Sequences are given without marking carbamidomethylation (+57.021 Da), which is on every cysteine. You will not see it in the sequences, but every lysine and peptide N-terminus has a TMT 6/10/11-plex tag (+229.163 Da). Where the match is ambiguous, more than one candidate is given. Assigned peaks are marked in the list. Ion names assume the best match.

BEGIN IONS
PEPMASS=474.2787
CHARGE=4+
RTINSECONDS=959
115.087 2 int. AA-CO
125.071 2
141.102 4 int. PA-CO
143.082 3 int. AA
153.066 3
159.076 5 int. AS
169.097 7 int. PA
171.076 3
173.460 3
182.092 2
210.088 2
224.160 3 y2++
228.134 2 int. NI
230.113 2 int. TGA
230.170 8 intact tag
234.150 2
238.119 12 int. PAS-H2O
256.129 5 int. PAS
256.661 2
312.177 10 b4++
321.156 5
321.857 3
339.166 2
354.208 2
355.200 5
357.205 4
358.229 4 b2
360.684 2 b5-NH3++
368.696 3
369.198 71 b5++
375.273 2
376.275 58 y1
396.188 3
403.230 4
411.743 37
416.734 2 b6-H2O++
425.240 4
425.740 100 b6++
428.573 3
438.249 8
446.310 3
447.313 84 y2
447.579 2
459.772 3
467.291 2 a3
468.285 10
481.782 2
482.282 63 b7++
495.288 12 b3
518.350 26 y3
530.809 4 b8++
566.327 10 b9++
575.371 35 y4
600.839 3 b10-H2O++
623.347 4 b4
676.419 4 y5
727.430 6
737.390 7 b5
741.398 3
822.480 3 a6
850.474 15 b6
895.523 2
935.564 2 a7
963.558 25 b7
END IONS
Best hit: GAHQNIIPASTGAAK (high, 99%)
Modifications: only the fixed ones
Precursor mass error: +1.0 ppm
Bond coverage: 13 of 14
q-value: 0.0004
Residues the ladder does not order: G1-A2

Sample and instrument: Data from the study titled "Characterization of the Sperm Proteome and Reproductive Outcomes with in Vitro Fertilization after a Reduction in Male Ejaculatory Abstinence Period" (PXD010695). Sample from Homo sapiens. Sample details: material: sperm from semen; clinical group: normal. Digested with trypsin. Data were collected with HCD fragmentation on Orbitrap Fusion.